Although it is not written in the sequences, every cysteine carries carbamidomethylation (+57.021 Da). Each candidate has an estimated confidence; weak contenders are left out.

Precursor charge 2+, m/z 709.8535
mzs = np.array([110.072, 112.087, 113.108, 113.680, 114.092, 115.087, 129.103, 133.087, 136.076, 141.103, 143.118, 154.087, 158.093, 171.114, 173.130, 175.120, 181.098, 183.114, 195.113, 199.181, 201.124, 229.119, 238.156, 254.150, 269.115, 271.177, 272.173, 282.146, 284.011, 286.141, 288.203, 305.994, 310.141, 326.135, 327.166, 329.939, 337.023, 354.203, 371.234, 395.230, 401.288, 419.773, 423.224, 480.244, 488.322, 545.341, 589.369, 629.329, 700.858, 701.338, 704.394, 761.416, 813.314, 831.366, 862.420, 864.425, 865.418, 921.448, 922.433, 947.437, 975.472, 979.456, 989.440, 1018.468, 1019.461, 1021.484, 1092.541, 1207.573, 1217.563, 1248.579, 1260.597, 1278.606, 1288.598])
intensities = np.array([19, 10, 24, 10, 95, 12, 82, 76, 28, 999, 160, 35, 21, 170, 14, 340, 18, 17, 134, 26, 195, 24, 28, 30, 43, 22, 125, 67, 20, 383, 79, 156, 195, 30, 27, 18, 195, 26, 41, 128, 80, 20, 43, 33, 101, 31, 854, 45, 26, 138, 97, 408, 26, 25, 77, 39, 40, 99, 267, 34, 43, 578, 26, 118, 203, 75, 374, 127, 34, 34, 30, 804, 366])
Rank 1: [Acetyl]-VADLGCGDTSLLR
How sure: 0.99
Alternatives: none close
Mods: acetylation on the N-terminus | Elemental formula: C58H99N17O22S | Mass error: +3.7 ppm | Explained intensity: 34% | Bond coverage: 8 of 12 | Organism: Homo sapiens
Labelled peaks: 175.120 y1; 288.203 y2; 401.288 y3; 488.322 y4; 589.369 y5; 704.394 y6; 761.416 y7; 921.448 y8; 158.093 y1-17; 271.177 y2-17; 1260.597 y12-17; 195.113 b2-18; 310.141 b3-18; 423.224 b4-18; 480.244 b5-18; 114.092 a1; 701.338 precursor-17^2; 286.141 internal-DLG; 112.087 R-17 immonium

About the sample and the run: Sample: Homo sapiens. The sample was digested using trypsin. Fragmentation: HCD.